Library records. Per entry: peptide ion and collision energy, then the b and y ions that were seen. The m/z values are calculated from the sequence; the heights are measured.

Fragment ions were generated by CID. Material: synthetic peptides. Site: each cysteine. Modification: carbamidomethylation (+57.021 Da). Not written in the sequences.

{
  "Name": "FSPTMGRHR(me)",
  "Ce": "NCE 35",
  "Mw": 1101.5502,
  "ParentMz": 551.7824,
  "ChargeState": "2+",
  "peaks": [[189.135, 49, "y1"], [235.108, 10, "b2"], [326.194, 20, "y2"], [332.160, 1, "b3"], [335.682, 6, "y5 2+"], [386.206, 2, "y6 2+"], [389.189, 12, "b7 2+"], [433.208, 3, "b4"], [434.732, 100, "y7 2+"], [457.719, 8, "b8 2+"], [478.248, 39, "y8 2+"], [482.295, 6, "y3"], [539.316, 8, "y4"], [564.249, 2, "b5"], [621.270, 2, "b6"], [670.357, 7, "y5"], [771.404, 5, "y6"], [777.371, 23, "b7"], [868.457, 12, "y7"], [914.430, 86, "b8"], [955.489, 8, "y8"]]
}

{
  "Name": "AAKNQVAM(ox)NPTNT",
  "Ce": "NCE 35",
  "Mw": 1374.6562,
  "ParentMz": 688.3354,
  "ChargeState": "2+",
  "peaks": [[234.108, 1, "y2"], [271.176, 2, "b3"], [335.156, 2, "y3"], [385.219, 7, "b4"], [415.713, 4, "b8 2+"], [432.209, 26, "y4"], [513.278, 9, "b5"], [546.252, 25, "y5"], [571.785, 18, "b11 2+"], [612.346, 49, "b6"], [617.298, 14, "y11 2+"], [628.806, 100, "b12 2+"], [652.817, 14, "y12 2+"], [764.324, 38, "y7"], [830.419, 26, "b8"], [863.393, 7, "y8"], [944.462, 30, "b9"], [991.451, 2, "y9"], [1041.515, 1, "b10"], [1105.494, 9, "y10"], [1142.562, 17, "b11"]]
}

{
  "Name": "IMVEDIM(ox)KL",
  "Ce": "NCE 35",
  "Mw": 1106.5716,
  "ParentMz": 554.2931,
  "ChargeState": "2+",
  "peaks": [[245.132, 50, "b2"], [260.197, 30, "y2"], [260.662, 30, "y4 2+"], [432.231, 20, "y7 2+"], [488.746, 40, "b8 2+"], [497.751, 70, "y8 2+"], [764.386, 30, "y6"], [848.389, 80, "b7"], [863.454, 100, "y7"], [976.484, 20, "b8"], [994.495, 20, "y8"]]
}

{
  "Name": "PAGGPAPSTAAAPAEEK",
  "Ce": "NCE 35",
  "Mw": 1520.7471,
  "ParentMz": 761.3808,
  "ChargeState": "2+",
  "peaks": [[226.119, 1, "b3"], [276.155, 3, "y2"], [283.140, 8, "b4"], [380.193, 2, "b5"], [405.198, 2, "y3"], [451.230, 21, "b6"], [476.235, 2, "y4"], [536.269, 12, "y11 2+"], [548.283, 2, "b7"], [573.288, 55, "y5"], [620.314, 5, "y13 2+"], [635.315, 3, "b8"], [644.325, 19, "y6"], [648.825, 6, "y14 2+"], [677.336, 11, "y15 2+"], [712.854, 5, "y16 2+"], [715.362, 14, "y7"], [736.362, 2, "b9"], [786.399, 11, "y8"], [807.400, 4, "b10"], [878.437, 10, "b11"], [887.447, 9, "y9"], [949.474, 33, "b12"], [974.479, 7, "y10"], [1071.532, 100, "y11"], [1117.564, 3, "b14"], [1142.569, 4, "y12"], [1239.622, 20, "y13"], [1246.606, 10, "b15"], [1296.643, 4, "y14"], [1353.664, 6, "y15"], [1375.649, 4, "b16"]]
}

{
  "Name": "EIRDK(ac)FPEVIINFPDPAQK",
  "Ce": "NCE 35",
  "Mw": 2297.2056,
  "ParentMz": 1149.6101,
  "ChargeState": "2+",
  "peaks": [[346.208, 2, "y3"], [399.235, 2, "b3"], [443.261, 95, "y4"], [514.262, 8, "b4"], [515.272, 4, "y9 2+"], [558.288, 1, "y5"], [621.348, 1, "y11 2+"], [655.341, 23, "y6"], [684.367, 6, "b5"], [685.869, 3, "y12 2+"], [802.409, 14, "y7"], [822.443, 3, "b13 2+"], [831.436, 23, "b6"], [870.970, 1, "b14 2+"], [916.452, 23, "y8"], [928.489, 2, "b7"], [950.496, 2, "y16 2+"], [1012.528, 5, "b17 2+"], [1028.547, 8, "y17 2+"], [1029.536, 33, "y9"], [1057.531, 16, "b8"], [1076.557, 12, "b18 2+"], [1085.089, 16, "y18 2+"], [1142.620, 5, "y10"], [1156.600, 4, "b9"], [1241.689, 15, "y11"], [1269.684, 29, "b10"], [1370.731, 4, "y12"], [1382.768, 34, "b11"], [1467.784, 20, "y13"], [1496.811, 17, "b12"], [1614.853, 5, "y14"], [1643.879, 35, "b13"], [1784.958, 8, "y15"], [1855.959, 100, "b15"], [1899.985, 1, "y16"]]
}

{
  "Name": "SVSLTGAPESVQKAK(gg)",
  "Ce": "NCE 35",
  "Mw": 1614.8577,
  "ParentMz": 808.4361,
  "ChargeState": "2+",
  "peaks": [[261.156, 6, "y1"], [332.193, 5, "y2"], [452.248, 3, "y7 2+"], [460.288, 10, "y3"], [488.271, 2, "b5"], [500.775, 3, "y8 2+"], [536.293, 1, "y9 2+"], [588.346, 10, "y4"], [615.328, 6, "y11 2+"], [616.330, 6, "b7"], [671.870, 5, "y12 2+"], [687.415, 4, "y5"], [715.386, 19, "y13 2+"], [774.447, 9, "y6"], [842.425, 2, "b9"], [903.489, 2, "y7"], [1000.542, 100, "y8"], [1028.526, 2, "b11"], [1071.579, 10, "y9"], [1128.601, 23, "y10"], [1156.584, 2, "b12"], [1229.648, 11, "y11"], [1284.679, 4, "b13"], [1355.717, 13, "b14"]]
}

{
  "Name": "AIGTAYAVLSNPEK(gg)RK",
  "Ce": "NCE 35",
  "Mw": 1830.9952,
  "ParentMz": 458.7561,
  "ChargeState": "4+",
  "peaks": [[185.128, 10, "b2"], [303.214, 1, "y2"], [362.540, 18, "y8 3+"], [386.227, 5, "y5 2+"], [395.563, 46, "y9 3+"], [414.235, 7, "b5"], [419.242, 12, "y10 3+"], [443.249, 11, "y6 2+"], [473.597, 3, "y11 3+"], [486.765, 75, "y7 2+"], [497.276, 5, "y12 3+"], [543.307, 89, "y8 2+"], [545.352, 2, "y3"], [549.965, 100, "y14 3+"], [562.637, 1, "b15 3+"], [577.298, 12, "b6"], [587.660, 2, "y15 3+"], [592.841, 62, "y9 2+"], [628.359, 31, "y10 2+"], [648.335, 28, "b7"], [709.891, 6, "y11 2+"], [745.410, 9, "y12 2+"], [747.404, 10, "b8"]]
}